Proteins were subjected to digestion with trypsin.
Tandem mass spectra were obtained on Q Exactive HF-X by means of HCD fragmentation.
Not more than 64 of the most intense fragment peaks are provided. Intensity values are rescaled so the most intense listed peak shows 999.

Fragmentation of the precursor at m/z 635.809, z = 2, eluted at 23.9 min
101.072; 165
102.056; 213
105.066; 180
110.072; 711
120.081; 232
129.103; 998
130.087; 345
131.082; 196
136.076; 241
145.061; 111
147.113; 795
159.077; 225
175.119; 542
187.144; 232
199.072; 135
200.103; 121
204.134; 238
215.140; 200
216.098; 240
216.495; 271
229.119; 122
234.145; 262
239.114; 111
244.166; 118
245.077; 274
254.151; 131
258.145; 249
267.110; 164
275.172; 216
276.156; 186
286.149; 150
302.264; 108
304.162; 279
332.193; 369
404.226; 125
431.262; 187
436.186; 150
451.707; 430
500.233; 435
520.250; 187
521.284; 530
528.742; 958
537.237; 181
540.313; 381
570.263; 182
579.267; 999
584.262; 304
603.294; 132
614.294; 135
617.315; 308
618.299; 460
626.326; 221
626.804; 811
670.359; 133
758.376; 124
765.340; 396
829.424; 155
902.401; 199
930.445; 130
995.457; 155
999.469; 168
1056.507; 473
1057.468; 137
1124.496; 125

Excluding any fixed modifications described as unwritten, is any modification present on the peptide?
Yes; carbamidomethylation on C9.

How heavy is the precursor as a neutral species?
The value is 1269.603 Da, the product of (m/z − 1.00728) and 2.

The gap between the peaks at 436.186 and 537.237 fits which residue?
The residue mass of threonine (T) is 101.048, which matches the gap of 101.051.

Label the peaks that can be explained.
- 147.113: y1 +K
- 276.156: y2 +E
- 436.186: y3 +C[Carbamidomethyl]
- 537.237: y4 +T
- 765.340: y6 +EV
- 902.401: y7 +H
- 451.707: y7++
- 999.469: y8 +P
- 500.233: y8++
- 528.742: y9++ +G
- 579.267: y10++ +T
- 215.140: b2 +LT
- 995.457: b9
- 1124.496: b10 +E
- 129.103: y1-H2O
- 130.087: y1-NH3
- 258.145: y2-H2O
- 618.299: y5-H2O
- 570.263: y10-H2O++
- 254.151: b3-H2O
- 617.315: b6-H2O
- 187.144: a2
- 244.166: a3
- 626.804: p-H2O++
- 131.082: internal-TG-CO
- 159.077: internal-TG
- 229.119: internal-EV
- 239.114: internal-HE-CO
- 267.110: internal-HE
- 102.056: immonium E
- 110.072: immonium H

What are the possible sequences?
LTGPHEVTC[Carbamidomethyl]EK (0.99)

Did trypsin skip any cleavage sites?
No missed sites.

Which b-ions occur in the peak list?
b2, b9 and b10.

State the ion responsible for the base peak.
m/z 579.267 represents y10++, namely the last 10 residues (TGPHEVTCEK), charge 2+.

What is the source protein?
Thioredoxin reductase (Esi_0051_0039, D7G3G5), residues 133 to 143.